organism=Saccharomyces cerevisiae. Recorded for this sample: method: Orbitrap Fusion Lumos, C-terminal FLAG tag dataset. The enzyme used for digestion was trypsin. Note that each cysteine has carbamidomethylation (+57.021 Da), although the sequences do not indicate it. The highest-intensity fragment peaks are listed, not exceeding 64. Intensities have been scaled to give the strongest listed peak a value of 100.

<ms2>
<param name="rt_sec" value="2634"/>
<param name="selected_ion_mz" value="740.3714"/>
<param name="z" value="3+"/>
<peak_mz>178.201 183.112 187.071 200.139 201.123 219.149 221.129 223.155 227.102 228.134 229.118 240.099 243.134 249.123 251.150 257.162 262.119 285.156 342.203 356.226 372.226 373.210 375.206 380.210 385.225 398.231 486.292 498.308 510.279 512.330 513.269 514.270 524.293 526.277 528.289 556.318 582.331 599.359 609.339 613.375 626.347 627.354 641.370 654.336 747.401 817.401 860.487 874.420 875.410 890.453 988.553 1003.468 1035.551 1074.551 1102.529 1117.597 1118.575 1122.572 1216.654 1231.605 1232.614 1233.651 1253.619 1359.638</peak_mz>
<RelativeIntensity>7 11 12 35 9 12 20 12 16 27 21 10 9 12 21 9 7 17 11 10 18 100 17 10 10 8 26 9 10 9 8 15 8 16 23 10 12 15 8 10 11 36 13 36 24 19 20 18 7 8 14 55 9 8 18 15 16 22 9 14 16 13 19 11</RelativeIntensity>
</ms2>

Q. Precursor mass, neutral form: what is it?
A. 2218.092 Da; that is (m/z − 1.00728) times 3.

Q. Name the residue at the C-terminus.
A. Lysine, K.

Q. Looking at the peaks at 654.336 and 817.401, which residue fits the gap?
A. The gap is 163.065, which matches tyrosine (Y), residue mass 163.063.

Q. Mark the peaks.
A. 373.210 = y3 | 486.292 = y4 | 747.401 = y6 | 860.487 = y7 | 988.553 = y8 | 1117.597 = y9 | 1216.654 = y10 | 251.150 = b2 | 526.277 = b4 | 654.336 = b5 | 817.401 = b6 | 874.420 = b7 | 1003.468 = b8 | 1102.529 = b9 | 1359.638 = b11 | 380.210 = b3-H2O | 223.155 = a2 | 375.206 = internal-INF

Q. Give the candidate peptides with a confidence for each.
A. HIFQQYGEVEQINFLPEK, 90%

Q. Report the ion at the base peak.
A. The peak at m/z 373.210 is y3: the last 3 residues (PEK), charge 1+.

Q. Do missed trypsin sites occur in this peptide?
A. None.

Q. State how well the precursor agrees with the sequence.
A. Theoretical m/z 740.3759; mass error -6.1 ppm.